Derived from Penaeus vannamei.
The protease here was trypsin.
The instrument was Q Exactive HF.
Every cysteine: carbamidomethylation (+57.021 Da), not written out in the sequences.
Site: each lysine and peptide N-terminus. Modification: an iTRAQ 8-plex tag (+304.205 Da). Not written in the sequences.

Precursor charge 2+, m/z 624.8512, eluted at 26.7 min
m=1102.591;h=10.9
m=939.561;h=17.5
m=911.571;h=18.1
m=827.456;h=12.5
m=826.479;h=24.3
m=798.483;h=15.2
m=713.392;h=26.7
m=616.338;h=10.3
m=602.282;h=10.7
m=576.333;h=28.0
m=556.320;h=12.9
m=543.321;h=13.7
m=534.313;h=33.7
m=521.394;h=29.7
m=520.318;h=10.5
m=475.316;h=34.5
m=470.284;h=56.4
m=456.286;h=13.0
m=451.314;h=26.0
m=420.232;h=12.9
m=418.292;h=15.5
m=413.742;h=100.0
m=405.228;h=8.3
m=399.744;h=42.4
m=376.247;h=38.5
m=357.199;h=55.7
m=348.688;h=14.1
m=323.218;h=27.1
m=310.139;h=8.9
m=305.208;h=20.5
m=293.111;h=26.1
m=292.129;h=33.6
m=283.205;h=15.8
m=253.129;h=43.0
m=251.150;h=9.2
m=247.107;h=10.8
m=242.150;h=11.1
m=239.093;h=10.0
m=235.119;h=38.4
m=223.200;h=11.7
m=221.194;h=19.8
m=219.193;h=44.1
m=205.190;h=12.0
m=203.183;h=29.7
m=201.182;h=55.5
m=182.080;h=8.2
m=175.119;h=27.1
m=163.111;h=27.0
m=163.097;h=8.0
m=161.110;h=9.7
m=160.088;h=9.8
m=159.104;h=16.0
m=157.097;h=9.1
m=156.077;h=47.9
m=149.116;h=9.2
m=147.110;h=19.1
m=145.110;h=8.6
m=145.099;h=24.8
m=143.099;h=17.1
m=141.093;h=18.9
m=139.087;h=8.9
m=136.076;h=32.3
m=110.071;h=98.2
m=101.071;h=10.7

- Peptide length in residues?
  It has 7 residues.

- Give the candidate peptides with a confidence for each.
  1. RDHLIQY 90%

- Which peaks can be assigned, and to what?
  y1 +Y (182.080), y2 +Q (310.139), b2 +RD (576.333), b3 +H (713.392), b4 +L (826.479), b4++ (413.742), b5 +I (939.561), b5++ (470.284), b6++ +Q (534.313), y2-H2O (292.129), y2-NH3 (293.111), b4-NH3++ (405.228), a4 (798.483), a5 (911.571), precursor-NH3++ (616.338), immonium Q (101.071), immonium H (110.071), immonium Y (136.076), intact tag (305.208)

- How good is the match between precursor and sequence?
  That is an error of -4.1 ppm, since the calculated m/z is 624.8537.